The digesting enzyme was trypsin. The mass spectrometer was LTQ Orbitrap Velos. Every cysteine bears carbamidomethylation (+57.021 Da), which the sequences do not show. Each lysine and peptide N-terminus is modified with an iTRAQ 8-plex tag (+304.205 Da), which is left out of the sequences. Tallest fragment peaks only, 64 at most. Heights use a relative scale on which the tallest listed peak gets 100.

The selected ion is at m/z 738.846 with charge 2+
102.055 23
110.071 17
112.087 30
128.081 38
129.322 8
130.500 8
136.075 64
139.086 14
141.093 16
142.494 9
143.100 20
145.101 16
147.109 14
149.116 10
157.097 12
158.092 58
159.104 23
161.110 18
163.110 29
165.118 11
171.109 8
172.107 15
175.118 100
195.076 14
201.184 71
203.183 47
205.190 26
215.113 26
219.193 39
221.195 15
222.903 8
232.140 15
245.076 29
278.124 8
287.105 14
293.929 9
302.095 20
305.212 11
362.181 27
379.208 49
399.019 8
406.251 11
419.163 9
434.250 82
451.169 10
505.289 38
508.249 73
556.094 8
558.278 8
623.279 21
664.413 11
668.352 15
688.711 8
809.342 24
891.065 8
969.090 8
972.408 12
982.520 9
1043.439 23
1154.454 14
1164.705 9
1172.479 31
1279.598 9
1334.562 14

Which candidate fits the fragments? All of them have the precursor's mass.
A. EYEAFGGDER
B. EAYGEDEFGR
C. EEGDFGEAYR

EAYGEDEFGR, labeled B.

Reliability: firm
Peak assignments: 175.118 y(1), 232.140 y(2), 379.208 y(3), 508.249 y(4), 623.279 y(5), 809.342 y(7), 972.408 y(8), 1043.439 y(9), 434.250 b(1), 505.289 b(2), 668.352 b(3), 158.092 y(1)-NH3, 215.113 y(2)-NH3, 362.181 y(3)-NH3, 245.076 int ED, 302.095 int GED, 102.055 imm(E), 112.087 imm(R-NH3), 136.075 imm(Y), 305.212 tag ion